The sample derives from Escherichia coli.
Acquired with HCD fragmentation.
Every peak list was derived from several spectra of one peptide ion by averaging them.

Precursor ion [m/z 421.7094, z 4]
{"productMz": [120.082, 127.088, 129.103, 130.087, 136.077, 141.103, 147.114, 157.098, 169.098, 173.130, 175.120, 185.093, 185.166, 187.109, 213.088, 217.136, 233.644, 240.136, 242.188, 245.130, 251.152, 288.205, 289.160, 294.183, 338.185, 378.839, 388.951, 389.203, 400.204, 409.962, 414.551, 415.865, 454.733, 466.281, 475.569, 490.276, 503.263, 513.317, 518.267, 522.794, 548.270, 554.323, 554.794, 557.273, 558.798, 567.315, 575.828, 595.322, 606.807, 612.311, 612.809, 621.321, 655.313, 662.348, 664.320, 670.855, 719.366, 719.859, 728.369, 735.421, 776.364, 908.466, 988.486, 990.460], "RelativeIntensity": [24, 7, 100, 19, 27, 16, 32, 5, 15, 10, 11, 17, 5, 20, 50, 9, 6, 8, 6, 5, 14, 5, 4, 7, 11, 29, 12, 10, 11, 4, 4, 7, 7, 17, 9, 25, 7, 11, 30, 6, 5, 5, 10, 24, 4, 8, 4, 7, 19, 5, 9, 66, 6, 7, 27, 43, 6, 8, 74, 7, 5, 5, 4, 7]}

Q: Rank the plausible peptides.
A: MPDVPRYTEEYRK
Assignment confidence: high

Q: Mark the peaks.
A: 129.103 y1-H2O, 130.087 y1-NH3, 136.077 imm. Y, 147.114 y1, 233.644 y3^2, 289.160 y4-H2O^2, 388.951 y12^4, 389.203 y12^4 iso1, 414.551 y9^3, 466.281 y3, 518.267 y12^3, 595.322 y4, 612.311 y9-H2O^2, 612.809 y9-NH3^2, 621.321 y9^2, 662.348 y10-NH3^2, 670.855 y10^2, 719.366 y11-H2O^2, 719.859 y11-NH3^2, 728.369 y11^2, 776.364 int. PRYTEE, 988.486 y7